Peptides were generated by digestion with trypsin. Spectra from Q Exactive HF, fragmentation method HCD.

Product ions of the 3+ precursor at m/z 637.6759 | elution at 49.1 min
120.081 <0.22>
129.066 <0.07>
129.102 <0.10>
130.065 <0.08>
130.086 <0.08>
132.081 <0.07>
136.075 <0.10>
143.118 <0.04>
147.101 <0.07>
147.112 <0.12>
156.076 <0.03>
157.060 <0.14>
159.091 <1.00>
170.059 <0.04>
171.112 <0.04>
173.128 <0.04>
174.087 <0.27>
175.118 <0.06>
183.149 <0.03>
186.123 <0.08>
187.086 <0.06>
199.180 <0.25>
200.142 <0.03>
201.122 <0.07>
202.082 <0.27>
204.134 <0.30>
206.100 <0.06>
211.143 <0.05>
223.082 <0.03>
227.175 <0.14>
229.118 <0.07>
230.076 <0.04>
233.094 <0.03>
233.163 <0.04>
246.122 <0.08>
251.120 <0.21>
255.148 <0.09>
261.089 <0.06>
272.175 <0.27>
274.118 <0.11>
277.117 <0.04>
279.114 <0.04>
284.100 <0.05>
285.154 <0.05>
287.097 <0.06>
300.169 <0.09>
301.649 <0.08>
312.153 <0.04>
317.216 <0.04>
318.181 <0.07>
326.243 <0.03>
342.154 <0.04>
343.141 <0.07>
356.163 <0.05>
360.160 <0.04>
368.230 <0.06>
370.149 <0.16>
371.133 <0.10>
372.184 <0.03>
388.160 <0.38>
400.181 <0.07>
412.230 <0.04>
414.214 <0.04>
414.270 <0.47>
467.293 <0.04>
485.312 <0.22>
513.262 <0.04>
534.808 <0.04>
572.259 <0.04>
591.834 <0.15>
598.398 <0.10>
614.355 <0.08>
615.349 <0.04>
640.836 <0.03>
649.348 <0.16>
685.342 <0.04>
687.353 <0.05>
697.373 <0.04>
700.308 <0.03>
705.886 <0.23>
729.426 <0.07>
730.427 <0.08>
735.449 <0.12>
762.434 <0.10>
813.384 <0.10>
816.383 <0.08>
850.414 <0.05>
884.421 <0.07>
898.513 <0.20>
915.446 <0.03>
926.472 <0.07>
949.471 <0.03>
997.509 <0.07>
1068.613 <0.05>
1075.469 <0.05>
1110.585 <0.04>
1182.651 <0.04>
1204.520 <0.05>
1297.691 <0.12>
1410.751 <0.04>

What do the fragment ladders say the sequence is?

With m/z 637.6759 and charge 3+, the precursor has a neutral mass of 1910.006 Da.

Here is the y series, read from the C-terminus and starting from water plus a proton (19.018):
y1 147.112: +128.094 = K
y2 204.134: +57.022 = G
y3 317.216: +113.082 = L/I
y4 414.270: +97.054 = P
y5 485.312: +71.042 = A
y6 598.398: +113.086 = L/I
y7 735.449: +137.051 = H
y8 898.513: +163.064 = Y
y10 1068.613: +170.100 = possibly A + V, or G + L/I (order not shown)
y11 1182.651: +114.038 = N
y12 1297.691: +115.040 = D
MH+ - last y ion: 613.32 = a stretch that the mass alone does not identify

b series, read from the N-terminus, beginning at a proton (1.007):
b2 202.082: +201.075 = possibly N + S (order not shown)
b3 388.160: +186.078 = W

From b 388.160, y 1297.691 and the neutral mass: 226.17 = tentatively L/I + L/I

Result: {201.075}W{226.17}DN{170.100}YHLAPLGK, incomplete where a mass is shown. Read L as L or I.

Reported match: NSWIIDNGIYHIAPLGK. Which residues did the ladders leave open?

NS accounts for the 201.075 gap (calc. 201.075).
II accounts for the 226.17 gap (calc. 226.168).
GI accounts for the 170.100 gap (calc. 170.106).
The peptide's calculated mass is 1910.005 Da.

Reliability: firm
Fragment annotation: y1-H2O (129.10), y1-NH3 (130.09), immonium Y (136.08), GI-CO internal (143.12), y1 (147.11), immonium W (159.09), GI internal (171.11), a2 (174.09), PL-CO internal (183.15), y2-H2O (186.12), II-CO internal (199.18), ID-CO internal (201.12), b2 (202.08), y2 (204.13), PL internal (211.14), II internal (227.18), ID internal (229.12), DN internal (230.08), SW-CO internal (246.12), WI-CO internal (272.18), SW internal (274.12), NGI internal (285.15), DNG internal (287.10), WI internal (300.17), y3 (317.22), a3 (360.16), y7++ (368.23), b3-H2O (370.15), b3-NH3 (371.13), b3 (388.16), IDNG internal (400.18), IYH internal (414.21), y4 (414.27), y5 (485.31), y10++ (534.81), y11++ (591.83), y6 (598.40), y12-NH3++ (640.84), y12++ (649.35), y13-NH3++ (697.37), y13++ (705.89), y7 (735.45), y14++ (762.43), y8 (898.51), y10 (1068.61), y11 (1182.65), y12 (1297.69), y13 (1410.75)